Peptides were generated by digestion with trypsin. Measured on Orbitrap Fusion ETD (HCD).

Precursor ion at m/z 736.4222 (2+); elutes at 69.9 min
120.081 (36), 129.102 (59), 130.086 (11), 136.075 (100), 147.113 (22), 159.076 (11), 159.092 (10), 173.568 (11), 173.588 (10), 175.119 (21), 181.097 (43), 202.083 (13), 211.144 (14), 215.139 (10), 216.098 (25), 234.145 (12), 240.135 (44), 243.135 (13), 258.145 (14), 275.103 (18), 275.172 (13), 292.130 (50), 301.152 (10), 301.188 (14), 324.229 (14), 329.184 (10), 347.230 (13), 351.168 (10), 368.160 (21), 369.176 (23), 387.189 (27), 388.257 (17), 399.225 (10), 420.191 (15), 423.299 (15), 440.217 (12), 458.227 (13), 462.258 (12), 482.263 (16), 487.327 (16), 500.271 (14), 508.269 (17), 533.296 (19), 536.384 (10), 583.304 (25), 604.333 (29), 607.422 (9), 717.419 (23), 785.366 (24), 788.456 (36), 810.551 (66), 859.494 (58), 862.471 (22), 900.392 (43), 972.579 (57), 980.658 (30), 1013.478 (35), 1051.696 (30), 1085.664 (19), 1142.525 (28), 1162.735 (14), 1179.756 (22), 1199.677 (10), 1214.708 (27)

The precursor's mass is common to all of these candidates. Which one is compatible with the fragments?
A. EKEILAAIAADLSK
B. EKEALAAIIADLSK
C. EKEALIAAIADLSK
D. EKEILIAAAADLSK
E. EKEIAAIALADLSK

The answer is EKEILAAIAADLSK, option A. Ion types: b and y; matched: 15 for A, 10 for B, 12 for C, 13 for D and 12 for E.

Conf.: 99%
Labelled peaks:
129.10	y1-H2O+
130.09	y1-NH3+
147.11	y1+
234.15	y2+
240.14	b2-H2O+
258.15	b2+
347.23	y3+
369.18	b3-H2O+
387.19	b3+
462.26	y4+
482.26	b4-H2O+
500.27	b4+
533.30	y5+
604.33	y6+
717.42	y7+
788.46	y8+
859.49	y9+
972.58	y10+
1085.66	y11+
1214.71	y12+
Likely co-fragmented peptide: YQQAGLPLIVLAGK, 2+, precursor 735.94. Ions: y3+ 275.17, b2+ 292.13, y4+ 388.26, b3+ 420.19, y5+ 487.33, y8+ 810.55, y10+ 980.66, y11+ 1051.70, y12+ 1179.76